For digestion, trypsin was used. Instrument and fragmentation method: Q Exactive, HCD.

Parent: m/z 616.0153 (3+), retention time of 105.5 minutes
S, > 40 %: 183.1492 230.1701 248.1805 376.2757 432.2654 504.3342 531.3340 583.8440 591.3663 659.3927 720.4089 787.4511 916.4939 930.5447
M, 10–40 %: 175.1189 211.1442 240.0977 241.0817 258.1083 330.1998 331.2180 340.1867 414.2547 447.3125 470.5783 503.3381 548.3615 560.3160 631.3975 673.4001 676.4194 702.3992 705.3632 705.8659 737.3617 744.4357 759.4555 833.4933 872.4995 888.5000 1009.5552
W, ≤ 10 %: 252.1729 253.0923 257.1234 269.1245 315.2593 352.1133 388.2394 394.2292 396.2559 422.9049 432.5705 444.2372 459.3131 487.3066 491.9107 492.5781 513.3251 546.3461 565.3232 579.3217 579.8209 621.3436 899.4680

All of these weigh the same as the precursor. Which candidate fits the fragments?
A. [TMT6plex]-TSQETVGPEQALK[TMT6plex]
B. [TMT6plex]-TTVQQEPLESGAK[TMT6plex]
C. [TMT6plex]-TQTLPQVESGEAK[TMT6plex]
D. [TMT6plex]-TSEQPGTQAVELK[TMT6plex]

[TMT6plex]-TTVQQEPLESGAK[TMT6plex], candidate B. In terms of matched b and y ions, the counts are 2 for A, 13 for B, 6 for C and 2 for D.

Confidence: 99%
Peak assignments: 376.2757 (y1); 447.3125 (y2); 504.3342 (y3); 591.3663 (y4); 720.4089 (y5); 833.4933 (y6); 930.5447 (y7); 331.2180 (b1); 432.2654 (b2); 531.3340 (b3); 659.3927 (b4); 787.4511 (b5); 916.4939 (b6); 487.3066 (y3-NH3); 702.3992 (y5-H2O); 414.2547 (b2-H2O); 513.3251 (b3-H2O); 899.4680 (b6-NH3); 503.3381 (a3); 631.3975 (a4); 759.4555 (a5); 888.5000 (a6); 183.1492 (int(PL-CO)); 211.1442 (int(PL)); 240.0977 (int(QE-H2O)); 257.1234 (int(QQ)); 258.1083 (int(QE)); 340.1867 (int(EPL)); 230.1701 (whole tag)